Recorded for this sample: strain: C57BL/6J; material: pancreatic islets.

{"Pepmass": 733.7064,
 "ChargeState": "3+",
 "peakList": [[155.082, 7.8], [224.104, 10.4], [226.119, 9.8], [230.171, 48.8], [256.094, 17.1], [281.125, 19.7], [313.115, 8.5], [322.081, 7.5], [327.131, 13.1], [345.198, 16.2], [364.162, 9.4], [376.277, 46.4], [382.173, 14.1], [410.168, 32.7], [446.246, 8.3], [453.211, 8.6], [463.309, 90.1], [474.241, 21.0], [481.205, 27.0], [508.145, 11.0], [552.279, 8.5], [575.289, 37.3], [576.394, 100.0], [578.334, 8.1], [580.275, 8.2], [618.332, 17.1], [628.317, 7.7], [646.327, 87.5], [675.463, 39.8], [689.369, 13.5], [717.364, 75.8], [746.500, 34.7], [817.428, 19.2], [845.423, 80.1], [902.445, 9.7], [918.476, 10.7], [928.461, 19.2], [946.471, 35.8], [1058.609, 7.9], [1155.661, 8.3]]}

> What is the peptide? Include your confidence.
1) (+229.16)-DETAAQTPGS(+79.97)GEAVLSK(+229.16) [confident, 98%]

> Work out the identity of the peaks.
155.082  int PG
230.171  cleaved tag
322.081  int PGS(+79.97)
345.198  b1
376.277  y1
446.246  a2
463.309  y2
474.241  b2
508.145  int PGS(+79.97)GE
575.289  b3
576.394  y3
578.334  y10-H3PO4++
618.332  a4
628.317  b4-H2O
646.327  b4
675.463  y4
689.369  a5
717.364  b5
746.500  y5
817.428  a6
845.423  b6
918.476  a7
928.461  b7-H2O
946.471  b7
1058.609  y9-H3PO4
1155.661  y10-H3PO4

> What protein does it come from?
Transport and Golgi organization protein 1 homolog (Mia3, Q8BI84), residues 811 to 827.

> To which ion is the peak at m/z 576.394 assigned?
The peak at m/z 576.394 is assigned to y3, which represents the last 3 residues (LSK), charge 1+.

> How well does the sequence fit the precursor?
Compared with the calculated m/z (733.7031), the error amounts to +4.6 ppm.